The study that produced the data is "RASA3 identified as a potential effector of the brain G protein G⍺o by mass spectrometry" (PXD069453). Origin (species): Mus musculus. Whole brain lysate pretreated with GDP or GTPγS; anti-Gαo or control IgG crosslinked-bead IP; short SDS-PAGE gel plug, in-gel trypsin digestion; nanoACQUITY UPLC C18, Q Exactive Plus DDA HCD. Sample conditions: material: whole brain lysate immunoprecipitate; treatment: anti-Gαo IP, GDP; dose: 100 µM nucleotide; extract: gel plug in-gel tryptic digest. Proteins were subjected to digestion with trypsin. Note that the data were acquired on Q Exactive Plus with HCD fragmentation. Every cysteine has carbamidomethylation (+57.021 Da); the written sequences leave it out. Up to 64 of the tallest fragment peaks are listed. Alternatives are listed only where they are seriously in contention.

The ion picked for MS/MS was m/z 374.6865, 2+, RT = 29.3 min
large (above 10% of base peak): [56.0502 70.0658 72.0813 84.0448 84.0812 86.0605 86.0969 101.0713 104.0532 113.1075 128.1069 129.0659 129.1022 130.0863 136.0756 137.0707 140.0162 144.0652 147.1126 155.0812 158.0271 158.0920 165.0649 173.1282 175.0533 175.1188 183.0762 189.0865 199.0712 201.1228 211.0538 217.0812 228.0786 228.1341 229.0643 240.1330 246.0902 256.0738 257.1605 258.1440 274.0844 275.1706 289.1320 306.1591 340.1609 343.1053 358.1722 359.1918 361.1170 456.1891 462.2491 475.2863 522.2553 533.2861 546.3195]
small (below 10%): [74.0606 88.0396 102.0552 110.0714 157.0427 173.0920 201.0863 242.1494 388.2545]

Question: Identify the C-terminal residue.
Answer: K, lysine.

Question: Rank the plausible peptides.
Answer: [+42.0106]-TGCIGAK (confidence 90%)

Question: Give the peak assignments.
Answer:
T immonium 74.0606
K-NH3 immonium 84.0812
L/I immonium 86.0969
y1-H2O 129.1022
y1-NH3 130.0863
b1 144.0652
y1 147.1126
a2 173.0920
b2-H2O 183.0762
b2 201.0863
y2-NH3 201.1228
int. IGA 242.1494
y3-H2O 257.1605
y3-NH3 258.1440
y3 275.1706
b3-H2O 343.1053
b3 361.1170
y4 388.2545
b4-H2O 456.1891

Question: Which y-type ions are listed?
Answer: y1, y3 and y4.

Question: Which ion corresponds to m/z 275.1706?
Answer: The peak at m/z 275.1706 is assigned to y3, which represents the last 3 residues (GAK), charge 1+.